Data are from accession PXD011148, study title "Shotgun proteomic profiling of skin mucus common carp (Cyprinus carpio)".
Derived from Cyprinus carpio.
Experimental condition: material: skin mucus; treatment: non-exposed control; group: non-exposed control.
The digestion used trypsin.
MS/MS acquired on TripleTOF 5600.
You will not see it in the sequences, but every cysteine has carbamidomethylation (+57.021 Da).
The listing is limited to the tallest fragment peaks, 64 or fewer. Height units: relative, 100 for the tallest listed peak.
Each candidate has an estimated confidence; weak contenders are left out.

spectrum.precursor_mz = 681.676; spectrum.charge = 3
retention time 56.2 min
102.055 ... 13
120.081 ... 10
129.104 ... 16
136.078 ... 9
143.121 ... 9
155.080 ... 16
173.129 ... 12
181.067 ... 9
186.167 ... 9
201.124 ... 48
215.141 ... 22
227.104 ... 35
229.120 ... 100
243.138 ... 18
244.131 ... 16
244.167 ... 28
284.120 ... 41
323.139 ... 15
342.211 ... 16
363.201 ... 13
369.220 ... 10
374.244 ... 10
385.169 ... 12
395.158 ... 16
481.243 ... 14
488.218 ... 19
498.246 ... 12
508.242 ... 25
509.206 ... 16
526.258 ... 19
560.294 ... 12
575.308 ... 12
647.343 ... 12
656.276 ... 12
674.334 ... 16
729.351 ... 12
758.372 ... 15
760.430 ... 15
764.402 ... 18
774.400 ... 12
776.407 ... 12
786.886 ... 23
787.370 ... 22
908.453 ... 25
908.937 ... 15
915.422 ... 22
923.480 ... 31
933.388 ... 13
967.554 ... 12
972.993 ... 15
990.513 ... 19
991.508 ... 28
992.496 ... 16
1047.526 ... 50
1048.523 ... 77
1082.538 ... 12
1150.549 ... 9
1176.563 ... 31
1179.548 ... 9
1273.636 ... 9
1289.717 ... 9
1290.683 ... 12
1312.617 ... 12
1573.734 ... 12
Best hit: VEIEGPELEGPEGGFKMPK (0.50) / VEIEGPEIEGPEGGFKMPK (0.50)
Mass alone cannot separate the I and L versions.
Neutral mass: 2042.006 Da
Peak assignments under the best match:
102.055 ... 13 = E immonium
120.081 ... 10 = F immonium
129.104 ... 16 = unknown
136.078 ... 9 = unknown
143.121 ... 9 = unknown
155.080 ... 16 = unknown
173.129 ... 12 = unknown
181.067 ... 9 = unknown
186.167 ... 9 = unknown
201.124 ... 48 = a(2)
215.141 ... 22 = unknown
227.104 ... 35 = unknown
229.120 ... 100 = b(2)
243.138 ... 18 = unknown
244.131 ... 16 = unknown
244.167 ... 28 = y(2)
284.120 ... 41 = internal EGP
323.139 ... 15 = unknown
342.211 ... 16 = unknown
363.201 ... 13 = unknown
369.220 ... 10 = unknown
374.244 ... 10 = unknown
385.169 ... 12 = unknown
395.158 ... 16 = unknown
481.243 ... 14 = unknown
488.218 ... 19 = unknown
498.246 ... 12 = unknown
508.242 ... 25 = unknown
509.206 ... 16 = unknown
526.258 ... 19 = unknown
560.294 ... 12 = unknown
575.308 ... 12 = unknown
647.343 ... 12 = unknown
656.276 ... 12 = unknown
674.334 ... 16 = unknown
729.351 ... 12 = unknown
758.372 ... 15 = y(14)^2
760.430 ... 15 = unknown
764.402 ... 18 = y(7)
774.400 ... 12 = unknown
776.407 ... 12 = unknown
786.886 ... 23 = y(15)^2
787.370 ... 22 = unknown
908.453 ... 25 = unknown
908.937 ... 15 = unknown
915.422 ... 22 = unknown
923.480 ... 31 = unknown
933.388 ... 13 = unknown
967.554 ... 12 = unknown
972.993 ... 15 = unknown
990.513 ... 19 = y(9)
991.508 ... 28 = unknown
992.496 ... 16 = unknown
1047.526 ... 50 = y(10)
1048.523 ... 77 = unknown
1082.538 ... 12 = unknown
1150.549 ... 9 = b(11)
1176.563 ... 31 = y(11)
1179.548 ... 9 = unknown
1273.636 ... 9 = unknown
1289.717 ... 9 = unknown
1290.683 ... 12 = unknown
1312.617 ... 12 = unknown
1573.734 ... 12 = unknown